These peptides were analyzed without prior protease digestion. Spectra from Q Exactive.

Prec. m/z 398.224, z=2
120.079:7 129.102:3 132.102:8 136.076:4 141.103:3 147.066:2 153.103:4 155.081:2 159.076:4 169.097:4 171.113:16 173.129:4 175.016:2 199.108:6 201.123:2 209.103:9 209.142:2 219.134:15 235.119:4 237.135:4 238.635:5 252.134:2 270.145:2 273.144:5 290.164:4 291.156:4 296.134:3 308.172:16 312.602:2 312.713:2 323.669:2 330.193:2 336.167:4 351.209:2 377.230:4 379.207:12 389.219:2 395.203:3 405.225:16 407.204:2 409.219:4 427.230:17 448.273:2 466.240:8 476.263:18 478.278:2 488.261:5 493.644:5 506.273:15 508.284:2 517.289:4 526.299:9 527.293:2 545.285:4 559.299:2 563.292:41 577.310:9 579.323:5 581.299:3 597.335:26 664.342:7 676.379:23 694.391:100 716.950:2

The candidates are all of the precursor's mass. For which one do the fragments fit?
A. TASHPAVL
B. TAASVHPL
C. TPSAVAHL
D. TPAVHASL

Candidate D, TPAVHASL. b and y ions matched: 3 for A, 3 for B, 6 for C and 11 for D.

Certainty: confident
Fragment annotation:
y1	132.102
y2	219.134
y4	427.230
y5	526.299
y6	597.335
y7	694.391
b2	199.108
b3	270.145
b5	506.273
b6	577.310
b7	664.342
y2-18	201.123
y4-18	409.219
y5-18	508.284
y6-18	579.323
y6-18^2+	290.164
y7-18	676.379
b3-18	252.134
b5-18	488.261
b6-18	559.299
b7-18^2+	323.669
a2	171.113
a5	478.278
precursor-18^2+	389.219
int(PA-28)	141.103
int(AS)	159.076
int(PA)	169.097
int(HA)	209.103
int(VH-28)	209.142
int(VH)	237.135
int(HAS)	296.134
int(AVH)	308.172
int(AVHA)	379.207
int(VHAS)	395.203
int(PAVH)	405.225
int(PAVHA)	476.263
int(PAVHAS)	563.292